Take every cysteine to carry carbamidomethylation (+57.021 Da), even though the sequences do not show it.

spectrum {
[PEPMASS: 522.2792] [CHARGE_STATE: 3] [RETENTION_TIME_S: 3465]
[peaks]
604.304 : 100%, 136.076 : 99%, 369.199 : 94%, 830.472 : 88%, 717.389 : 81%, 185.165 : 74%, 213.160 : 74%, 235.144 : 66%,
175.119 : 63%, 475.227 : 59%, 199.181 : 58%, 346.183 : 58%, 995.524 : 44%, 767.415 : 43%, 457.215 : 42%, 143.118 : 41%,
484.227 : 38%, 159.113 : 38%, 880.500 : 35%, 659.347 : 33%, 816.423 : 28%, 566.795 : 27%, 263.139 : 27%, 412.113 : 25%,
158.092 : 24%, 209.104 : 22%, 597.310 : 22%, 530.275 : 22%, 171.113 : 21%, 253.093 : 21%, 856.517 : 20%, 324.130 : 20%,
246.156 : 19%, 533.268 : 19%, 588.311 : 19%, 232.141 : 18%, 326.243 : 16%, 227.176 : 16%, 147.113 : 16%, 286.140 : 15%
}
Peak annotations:
m/z 175.119: y1 +R
m/z 232.141: y2 +G
m/z 369.199: y3 +H
m/z 484.227: y4 +D
m/z 597.310: y5 +I
m/z 767.415: y7 +GL
m/z 880.500: y8 +L
m/z 995.524: y9 +D
m/z 566.795: y10++ +H
m/z 263.139: b2 +VY
m/z 158.092: y1-NH3
m/z 235.144: a2
m/z 286.140: internal-DLG
m/z 324.130: internal-AHD
m/z 136.076: Imm-Y
Best candidate: VYVAHDLGLIDHGR 99%
Molecular formula: C70H109N21O20; Calculated monoisotopic mass: 1563.8158 Da; Cleavages seen: 10 of 13; Protein match: Aspartyl-tRNA synthetase (KK1_016047, A0A151T3C0); Residues whose order the peaks leave open: V1-Y2, V3-A4, G8-L9

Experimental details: The sample material stems from Cajanus cajan. Enzyme: trypsin. The mass spectrometer was Q Exactive HF.